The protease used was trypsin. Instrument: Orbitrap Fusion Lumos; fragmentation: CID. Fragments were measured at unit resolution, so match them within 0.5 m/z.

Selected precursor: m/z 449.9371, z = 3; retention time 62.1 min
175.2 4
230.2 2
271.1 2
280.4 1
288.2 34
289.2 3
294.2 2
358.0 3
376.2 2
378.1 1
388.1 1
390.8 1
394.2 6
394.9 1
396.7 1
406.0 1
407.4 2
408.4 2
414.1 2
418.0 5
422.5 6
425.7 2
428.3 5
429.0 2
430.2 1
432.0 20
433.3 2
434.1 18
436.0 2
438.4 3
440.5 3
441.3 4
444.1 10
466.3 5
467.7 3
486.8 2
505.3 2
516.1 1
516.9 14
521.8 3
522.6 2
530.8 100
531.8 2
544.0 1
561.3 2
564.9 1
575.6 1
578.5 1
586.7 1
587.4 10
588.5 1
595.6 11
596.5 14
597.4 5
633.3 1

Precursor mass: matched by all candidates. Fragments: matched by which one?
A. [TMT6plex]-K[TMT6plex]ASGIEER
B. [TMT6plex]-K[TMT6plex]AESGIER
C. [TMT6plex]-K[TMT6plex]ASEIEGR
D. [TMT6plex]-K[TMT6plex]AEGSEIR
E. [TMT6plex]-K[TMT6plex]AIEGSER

Answer: D ([TMT6plex]-K[TMT6plex]AEGSEIR). The b and y ion matches total 5 for A, 7 for B, 3 for C, 9 for D and 6 for E.

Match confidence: firm
Identified fragments: 175.2 [y1], 288.2 [y2], 444.1 [precursor-H2O+++], 466.3 [b5++], 530.8 [b6++], 587.4 [b1 or b7++]